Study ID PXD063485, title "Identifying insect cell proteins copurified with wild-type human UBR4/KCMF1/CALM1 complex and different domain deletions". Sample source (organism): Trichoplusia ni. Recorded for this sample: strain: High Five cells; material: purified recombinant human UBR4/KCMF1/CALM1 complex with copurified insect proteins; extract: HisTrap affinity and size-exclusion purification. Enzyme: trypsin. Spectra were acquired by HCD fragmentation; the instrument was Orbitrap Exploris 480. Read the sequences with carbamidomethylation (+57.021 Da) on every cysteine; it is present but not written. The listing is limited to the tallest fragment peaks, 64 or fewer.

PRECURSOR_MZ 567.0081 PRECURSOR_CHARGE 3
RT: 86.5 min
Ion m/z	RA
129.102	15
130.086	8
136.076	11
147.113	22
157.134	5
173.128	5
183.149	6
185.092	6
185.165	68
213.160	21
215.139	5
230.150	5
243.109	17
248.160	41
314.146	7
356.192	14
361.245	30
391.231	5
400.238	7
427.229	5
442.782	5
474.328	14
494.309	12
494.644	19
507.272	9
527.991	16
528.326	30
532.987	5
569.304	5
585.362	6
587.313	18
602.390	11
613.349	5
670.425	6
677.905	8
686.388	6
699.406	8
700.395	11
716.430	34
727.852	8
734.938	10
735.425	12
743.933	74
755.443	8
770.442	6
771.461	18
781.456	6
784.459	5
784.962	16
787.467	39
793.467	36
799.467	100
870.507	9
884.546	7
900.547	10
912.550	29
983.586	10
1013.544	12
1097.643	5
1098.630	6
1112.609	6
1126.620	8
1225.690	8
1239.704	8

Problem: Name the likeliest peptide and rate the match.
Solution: IVTRVTELANQILTK (confidence 99%)

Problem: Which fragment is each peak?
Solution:
m/z 129.102: y1-H2O
m/z 130.086: y1-NH3
m/z 147.113: y1
m/z 185.165: a2
m/z 213.160: b2
m/z 215.139: int. LT
m/z 230.150: y2-H2O
m/z 243.109: int. NQ
m/z 248.160: y2
m/z 314.146: int. ANQ
m/z 356.192: int. NQI
m/z 361.245: y3
m/z 391.231: b7-H2O 2+
m/z 400.238: b7 2+
m/z 427.229: int. LANQ
m/z 474.328: y4
m/z 585.362: y5-NH3
m/z 602.390: y5
m/z 613.349: b11 2+
m/z 670.425: b6
m/z 699.406: y6-NH3
m/z 716.430: y6
m/z 735.425: y13-NH3 2+
m/z 743.933: y13 2+
m/z 770.442: y7-NH3
m/z 781.456: b7-H2O
m/z 784.459: y14-H2O 2+
m/z 784.962: y14-NH3 2+
m/z 787.467: y7
m/z 793.467: y14 2+
m/z 799.467: b7
m/z 900.547: y8
m/z 912.550: b8
m/z 983.586: b9
m/z 1225.690: b11

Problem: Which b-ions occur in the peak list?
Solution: b2, b6, b7, b8, b9 and b11.